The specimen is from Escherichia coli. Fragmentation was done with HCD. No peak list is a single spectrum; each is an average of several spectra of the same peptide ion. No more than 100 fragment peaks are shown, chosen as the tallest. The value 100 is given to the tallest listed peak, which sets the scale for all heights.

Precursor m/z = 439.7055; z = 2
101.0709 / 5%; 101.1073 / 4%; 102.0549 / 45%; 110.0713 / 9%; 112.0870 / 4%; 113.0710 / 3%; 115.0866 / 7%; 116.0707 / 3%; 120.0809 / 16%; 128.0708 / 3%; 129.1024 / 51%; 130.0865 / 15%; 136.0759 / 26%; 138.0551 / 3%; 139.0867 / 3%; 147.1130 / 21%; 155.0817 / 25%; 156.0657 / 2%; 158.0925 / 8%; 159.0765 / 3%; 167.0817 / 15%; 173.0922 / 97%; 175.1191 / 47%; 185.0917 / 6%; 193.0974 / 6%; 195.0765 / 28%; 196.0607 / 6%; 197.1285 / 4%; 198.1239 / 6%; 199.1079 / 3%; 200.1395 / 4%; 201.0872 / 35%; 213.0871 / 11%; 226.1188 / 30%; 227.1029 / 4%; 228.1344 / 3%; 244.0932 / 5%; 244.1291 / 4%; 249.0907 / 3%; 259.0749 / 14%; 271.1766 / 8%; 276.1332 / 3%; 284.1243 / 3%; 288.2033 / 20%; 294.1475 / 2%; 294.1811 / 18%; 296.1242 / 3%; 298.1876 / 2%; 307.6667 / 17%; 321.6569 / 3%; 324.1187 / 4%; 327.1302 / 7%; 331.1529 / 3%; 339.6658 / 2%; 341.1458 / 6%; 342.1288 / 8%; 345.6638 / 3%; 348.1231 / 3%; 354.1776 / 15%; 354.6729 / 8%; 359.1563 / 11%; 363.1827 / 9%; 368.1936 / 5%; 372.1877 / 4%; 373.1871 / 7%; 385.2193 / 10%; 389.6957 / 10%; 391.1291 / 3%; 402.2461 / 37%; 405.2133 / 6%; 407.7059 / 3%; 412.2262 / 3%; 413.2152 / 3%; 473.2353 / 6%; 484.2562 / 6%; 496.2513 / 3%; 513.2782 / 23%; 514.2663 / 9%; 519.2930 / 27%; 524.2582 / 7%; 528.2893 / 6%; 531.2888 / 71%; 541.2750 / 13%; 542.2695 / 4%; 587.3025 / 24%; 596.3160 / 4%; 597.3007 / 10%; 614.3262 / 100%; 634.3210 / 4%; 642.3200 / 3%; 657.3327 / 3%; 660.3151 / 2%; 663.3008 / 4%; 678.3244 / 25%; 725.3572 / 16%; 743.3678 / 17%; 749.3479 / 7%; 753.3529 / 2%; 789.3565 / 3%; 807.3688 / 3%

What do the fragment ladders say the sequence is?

A precursor at m/z 439.7055 with charge 2+ means a neutral mass of 877.396 Da.

y series, read from the C-terminus, starting from water plus a proton (19.018):
y1 175.1191: +156.1013 = R
y2 288.2033: +113.0842 = L/I
y3 402.2461: +114.0428 = N
y4 531.2888: +129.0427 = E
y5 678.3244: +147.0356 = M(+15.99)
y6 807.3688: +129.0444 = E
From the final y ion to the whole peptide (MH+): 71.03 = A

The b ladder begins at 1.007 (a proton) and is read from the N-terminus:
b2 201.0872: +200.0799 = a gap consistent with A + E, or C + P
b3 348.1231: +147.0359 = M(+15.99)

The matched sequence, AEM[Oxidation]ENLR, has a theoretical mass of 877.396 Da. The steps do not tell L from I, so the letters chosen there are not shown by the ladders.

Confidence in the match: near certain, 99%
Peaks accounted for: 102.0549 immonium E | 112.0870 immonium R-NH3 | 158.0925 y1-NH3 | 173.0922 a2 | 175.1191 y1 | 201.0872 b2 | 271.1766 y2-NH3 | 284.1243 b3-CH4SO | 288.2033 y2 | 307.6667 y5-CH4SO^2 | 331.1529 y5-NH3^2 | 339.6658 y5^2 | 348.1231 b3 | 385.2193 y3-NH3 | 391.1291 M[Oxidation]EN internal | 402.2461 y3 | 407.7059 p-CH4SO^2 | 513.2782 y4-H2O | 514.2663 y4-NH3 | 531.2888 y4 | 614.3262 y5-CH4SO | 660.3151 y5-H2O | 678.3244 y5 | 743.3678 y6-CH4SO | 789.3565 y6-H2O | 807.3688 y6